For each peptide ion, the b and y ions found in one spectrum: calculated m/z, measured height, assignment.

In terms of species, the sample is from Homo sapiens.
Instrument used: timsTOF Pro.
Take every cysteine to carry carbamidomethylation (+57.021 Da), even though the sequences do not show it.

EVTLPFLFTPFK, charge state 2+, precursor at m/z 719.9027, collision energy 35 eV
391.234   245 (y3) / 492.282   274 (y4) / 752.434   264 (y6) / 899.503   231 (y7) / 996.555   1000 (y8)

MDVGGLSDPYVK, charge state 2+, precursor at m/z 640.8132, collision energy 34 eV
346.143   720 (b3) / 621.324   654 (y5) / 708.356   636 (y6) / 821.440   869 (y7) / 878.462   1000 (y8) / 935.483   1000 (y9)

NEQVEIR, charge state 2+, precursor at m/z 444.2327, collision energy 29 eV
244.093   93 (b2) / 288.203   428 (y2) / 372.151   134 (b3) / 417.246   777 (y3) / 471.220   61 (b4) / 516.314   794 (y4) / 644.373   1000 (y5) / 773.415   302 (y6)

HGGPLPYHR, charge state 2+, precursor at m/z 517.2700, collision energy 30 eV
312.178   52 (y2) / 462.246   774 (b5) / 475.241   335 (y3) / 572.294   746 (y4) / 685.378   312 (y5) / 722.362   416 (b7) / 782.431   382 (y6) / 839.452   1000 (y7) /
896.474   878 (y8)

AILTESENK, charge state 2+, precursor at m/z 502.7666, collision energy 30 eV
261.156   282 (y2) / 477.230   439 (y4) / 606.273   306 (y5) / 707.321   1000 (y6) / 820.405   359 (y7)